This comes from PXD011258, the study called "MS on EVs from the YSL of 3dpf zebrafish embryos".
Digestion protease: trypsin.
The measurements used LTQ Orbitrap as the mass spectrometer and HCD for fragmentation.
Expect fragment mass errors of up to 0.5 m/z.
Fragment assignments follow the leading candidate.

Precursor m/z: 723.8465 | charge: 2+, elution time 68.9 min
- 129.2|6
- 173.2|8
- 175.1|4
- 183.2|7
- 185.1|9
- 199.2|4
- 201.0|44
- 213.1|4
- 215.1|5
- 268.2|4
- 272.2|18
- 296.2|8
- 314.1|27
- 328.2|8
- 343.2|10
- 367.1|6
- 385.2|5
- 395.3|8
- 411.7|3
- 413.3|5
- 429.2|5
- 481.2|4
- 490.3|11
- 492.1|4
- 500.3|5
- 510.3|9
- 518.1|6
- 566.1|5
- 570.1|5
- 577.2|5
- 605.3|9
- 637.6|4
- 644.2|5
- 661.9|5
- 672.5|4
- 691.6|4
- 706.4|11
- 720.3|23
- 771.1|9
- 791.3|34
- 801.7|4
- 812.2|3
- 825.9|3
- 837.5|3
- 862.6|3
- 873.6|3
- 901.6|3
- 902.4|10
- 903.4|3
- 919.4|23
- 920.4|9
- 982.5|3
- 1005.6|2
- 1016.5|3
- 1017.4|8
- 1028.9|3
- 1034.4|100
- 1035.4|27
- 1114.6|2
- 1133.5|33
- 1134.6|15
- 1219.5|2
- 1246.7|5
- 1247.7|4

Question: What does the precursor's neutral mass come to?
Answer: Taking the proton mass 1.00728 off the m/z and then multiplying by 2 gives 1445.678 Da.

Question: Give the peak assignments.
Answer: 175.1 y1 | 272.2 y2 | 343.2 y3 | 490.3 y4 | 605.3 y5 | 720.3 y6 | 791.3 y7 | 919.4 y8 | 1034.4 y9 | 1133.5 y10 | 1246.7 y11 | 201.0 b2 | 314.1 b3 | 413.3 b4 | 902.4 y8-17 | 1016.5 y9-18 | 1017.4 y9-17 | 183.2 b2-18 | 296.2 b3-18 | 395.3 b4-18 | 510.3 b5-18 | 173.2 a2 | 385.2 a4 | 500.3 a5 | 903.4 y8-17 13C | 920.4 y8 13C | 1035.4 y9 13C | 1134.6 y10 13C | 1247.7 y11 13C

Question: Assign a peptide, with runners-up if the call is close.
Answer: EALVDQADDFAPR
Reliability: 99%
Other possibilities: -

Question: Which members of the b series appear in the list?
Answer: b2, b3 and b4.